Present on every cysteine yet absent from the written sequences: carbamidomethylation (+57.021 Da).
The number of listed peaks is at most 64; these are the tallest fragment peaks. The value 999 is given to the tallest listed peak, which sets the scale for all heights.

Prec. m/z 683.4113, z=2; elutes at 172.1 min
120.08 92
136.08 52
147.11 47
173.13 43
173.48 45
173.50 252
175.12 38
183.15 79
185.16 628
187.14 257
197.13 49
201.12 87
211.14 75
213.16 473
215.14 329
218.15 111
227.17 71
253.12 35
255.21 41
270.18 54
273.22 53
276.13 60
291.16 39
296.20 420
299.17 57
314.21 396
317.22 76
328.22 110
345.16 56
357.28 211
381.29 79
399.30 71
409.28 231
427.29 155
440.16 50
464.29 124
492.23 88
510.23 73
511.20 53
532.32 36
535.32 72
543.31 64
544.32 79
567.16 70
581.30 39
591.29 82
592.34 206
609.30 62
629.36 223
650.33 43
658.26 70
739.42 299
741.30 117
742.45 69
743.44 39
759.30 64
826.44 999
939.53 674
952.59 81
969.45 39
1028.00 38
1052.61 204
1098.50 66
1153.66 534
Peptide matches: {"IVTLISFGAFVAK": "99%"}
Elemental formula: C67H108N14O16
Monoisotopic mass: 1364.8068 Da
Precursor error: +0.9 ppm
Backbone bonds with an ion: 11 of 12
Observed mass: 1364.808 Da
Order not fixed by the main ion series: I1-V2
Fragment annotation:
- 120.08: imm F
- 147.11: y_1
- 185.16: a_2
- 187.14: TL-CO internal
- 197.13: TL-H2O internal
- 201.12: y_2-NH3
- 213.16: b_2
- 215.14: TL internal
- 218.15: y_2
- 227.17: LI internal
- 276.13: FGA internal
- 296.20: b_3-H2O
- 314.21: b_3
- 317.22: y_3
- 328.22: TLI internal
- 399.30: a_4
- 409.28: b_4-H2O
- 427.29: b_4
- 464.29: y_4
- 535.32: y_5
- 592.34: y_6
- 739.42: y_7
- 826.44: y_8
- 939.53: y_9
- 1052.61: y_10
- 1153.66: y_11

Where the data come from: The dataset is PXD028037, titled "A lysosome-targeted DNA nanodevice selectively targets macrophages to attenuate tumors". Biological source: Mus musculus. Digestion enzyme: trypsin. Recorded with HCD fragmentation (instrument: Orbitrap Fusion Lumos).